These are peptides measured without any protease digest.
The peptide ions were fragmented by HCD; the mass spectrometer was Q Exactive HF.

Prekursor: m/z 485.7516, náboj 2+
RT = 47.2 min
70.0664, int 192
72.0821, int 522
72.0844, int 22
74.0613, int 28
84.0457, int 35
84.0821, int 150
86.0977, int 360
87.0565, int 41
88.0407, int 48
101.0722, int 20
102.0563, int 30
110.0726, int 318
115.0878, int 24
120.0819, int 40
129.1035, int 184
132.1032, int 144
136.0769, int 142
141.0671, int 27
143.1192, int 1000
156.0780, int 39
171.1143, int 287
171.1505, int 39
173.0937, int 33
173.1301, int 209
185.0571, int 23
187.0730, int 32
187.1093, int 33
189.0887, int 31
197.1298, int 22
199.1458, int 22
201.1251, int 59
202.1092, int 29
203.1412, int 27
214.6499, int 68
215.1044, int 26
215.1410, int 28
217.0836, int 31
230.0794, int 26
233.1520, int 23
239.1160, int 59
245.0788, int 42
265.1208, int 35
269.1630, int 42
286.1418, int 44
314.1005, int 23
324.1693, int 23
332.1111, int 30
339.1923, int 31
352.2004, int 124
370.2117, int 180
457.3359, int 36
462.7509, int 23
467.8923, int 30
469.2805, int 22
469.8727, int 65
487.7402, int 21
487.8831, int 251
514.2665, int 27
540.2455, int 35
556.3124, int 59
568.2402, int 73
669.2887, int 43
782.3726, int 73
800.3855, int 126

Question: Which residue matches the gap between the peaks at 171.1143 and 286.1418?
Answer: A gap of 115.0275 fits aspartate (D), residue mass 115.0269.

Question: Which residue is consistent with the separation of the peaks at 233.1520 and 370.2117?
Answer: The residue matching the gap of 137.0597 is histidine (H), residue mass 137.0589.

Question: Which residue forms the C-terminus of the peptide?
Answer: Leucine or isoleucine, symbol L/I.

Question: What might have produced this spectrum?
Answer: AVDESVHTL [99%]

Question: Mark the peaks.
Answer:
| m/z | ion |
|---|---|
| 132.1032 | y1 |
| 233.1520 | y2 |
| 370.2117 | y3 |
| 469.2805 | y4 |
| 556.3124 | y5 |
| 800.3855 | y7 |
| 171.1143 | b2 |
| 286.1418 | b3 |
| 215.1410 | y2-H2O |
| 352.2004 | y3-H2O |
| 782.3726 | y7-H2O |
| 143.1192 | a2 |
| 187.1093 | internal SV |
| 189.0887 | internal ES-CO |
| 215.1044 | internal VD |
| 217.0836 | internal ES |
| 239.1160 | internal HT |
| 245.0788 | internal DE |
| 314.1005 | internal DES-H2O |
| 324.1693 | internal SVH |
| 332.1111 | internal DES |
| 72.0821 | Imm-V |
| 74.0613 | Imm-T |
| 84.0457 | Imm-E-H2O |
| 86.0977 | Imm-L/I |
| 88.0407 | Imm-D |
| 102.0563 | Imm-E |
| 110.0726 | Imm-H |

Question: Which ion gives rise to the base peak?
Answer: The identity of the m/z 143.1192 peak is a2: the first 2 residues (AV), charge 1+, minus CO.

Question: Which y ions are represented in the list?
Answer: y1, y2, y3, y4, y5 and y7.

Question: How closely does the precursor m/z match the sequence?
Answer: theoretical_mz=485.7456; error=+12.3 ppm.

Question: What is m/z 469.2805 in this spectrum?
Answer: That peak, m/z 469.2805, is y4: the last 4 residues (VHTL), charge 1+.